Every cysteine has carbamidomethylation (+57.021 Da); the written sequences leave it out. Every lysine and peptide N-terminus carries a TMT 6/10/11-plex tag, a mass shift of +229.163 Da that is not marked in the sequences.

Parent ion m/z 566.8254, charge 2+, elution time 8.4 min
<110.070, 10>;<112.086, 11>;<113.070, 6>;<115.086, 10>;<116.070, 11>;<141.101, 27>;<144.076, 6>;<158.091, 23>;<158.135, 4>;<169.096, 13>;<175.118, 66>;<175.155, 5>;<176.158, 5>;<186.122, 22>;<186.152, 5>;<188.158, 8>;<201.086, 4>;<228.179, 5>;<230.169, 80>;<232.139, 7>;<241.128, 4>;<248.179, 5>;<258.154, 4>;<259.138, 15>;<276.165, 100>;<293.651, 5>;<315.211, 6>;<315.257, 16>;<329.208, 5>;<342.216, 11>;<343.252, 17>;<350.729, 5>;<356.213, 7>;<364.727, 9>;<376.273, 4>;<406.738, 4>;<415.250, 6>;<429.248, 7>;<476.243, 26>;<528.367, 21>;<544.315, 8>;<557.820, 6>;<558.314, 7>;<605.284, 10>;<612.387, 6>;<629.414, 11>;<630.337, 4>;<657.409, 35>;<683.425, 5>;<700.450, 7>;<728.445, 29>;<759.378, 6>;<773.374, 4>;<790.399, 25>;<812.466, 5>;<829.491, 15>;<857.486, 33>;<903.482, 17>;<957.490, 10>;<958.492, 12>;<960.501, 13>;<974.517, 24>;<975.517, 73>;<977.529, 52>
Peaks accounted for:
175.118	y1 +R
276.165	y2 +T
476.243	y4 +AE
790.399	y7 +NSL
343.252	b1 +I
657.409	b4 +NSL
728.445	b5 +A
857.486	b6 +E
158.091	y1-NH3
258.154	y2-H2O
259.138	y2-NH3
773.374	y7-NH3
315.257	a1
629.414	a4
700.450	a5
829.491	a6
557.820	precursor-H2O(2+)
558.314	precursor-NH3(2+)
112.086	immonium R-NH3
230.169	tag ion
Best match: INSLAETR (prob. 60%); or NISLAETR (prob. 10%)
The peaks leave doubt about the order of one residue pair.
Neutral mass: 1131.636 Da

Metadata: Protease used: trypsin. Fragmentation used: HCD.